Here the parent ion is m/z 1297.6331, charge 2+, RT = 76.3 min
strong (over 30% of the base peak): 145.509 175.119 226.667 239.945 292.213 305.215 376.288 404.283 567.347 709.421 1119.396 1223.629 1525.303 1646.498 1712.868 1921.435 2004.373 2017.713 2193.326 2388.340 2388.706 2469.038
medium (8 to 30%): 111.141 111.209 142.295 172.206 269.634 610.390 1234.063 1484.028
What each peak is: y1 at 175.119 | y11 at 1223.629 | b1 at 404.283 | b2 at 567.347 | b4 at 709.421 | a1 at 376.288 | a3 at 610.390 | cleaved tag at 305.215
Best hit: (+304.21)-VYAAATEDMDCLTFGSPVLMR
Confidence: 0.90
Mods: a TMTpro tag on the N-terminus; Calculated mass: 2593.2551 Da; Intensity explained: 34%; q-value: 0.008

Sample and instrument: Biological source: Homo sapiens. Sample details: strain: LNCaP; material: nuclear lysate. Cleaved with trypsin. MS2 spectra: HCD, acquired on Orbitrap Exploris 480.